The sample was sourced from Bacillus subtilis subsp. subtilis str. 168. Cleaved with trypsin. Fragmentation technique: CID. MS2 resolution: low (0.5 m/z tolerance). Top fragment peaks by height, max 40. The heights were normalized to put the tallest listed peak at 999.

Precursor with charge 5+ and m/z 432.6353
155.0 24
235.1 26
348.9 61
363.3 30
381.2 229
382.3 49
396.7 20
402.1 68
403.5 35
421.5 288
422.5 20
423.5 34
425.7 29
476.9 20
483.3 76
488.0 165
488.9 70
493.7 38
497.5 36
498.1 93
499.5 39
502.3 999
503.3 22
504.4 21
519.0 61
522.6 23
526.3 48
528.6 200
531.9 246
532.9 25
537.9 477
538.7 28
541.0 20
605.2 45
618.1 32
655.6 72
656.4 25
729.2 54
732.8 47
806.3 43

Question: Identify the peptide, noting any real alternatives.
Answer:
* GPGPLKNWTQIRDFPAPHK (prob. 99%)

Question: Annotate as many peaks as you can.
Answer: 381.2 -> y3, 655.6 -> y11^2+, 155.0 -> b2, 537.9 -> b14^3+, 363.3 -> y3-18, 382.3 -> y3 isotope

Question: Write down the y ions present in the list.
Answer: y3 and y11.

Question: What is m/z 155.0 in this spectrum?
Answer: The signal at m/z 155.0 is annotated b2: the first 2 residues (GP), charge 1+.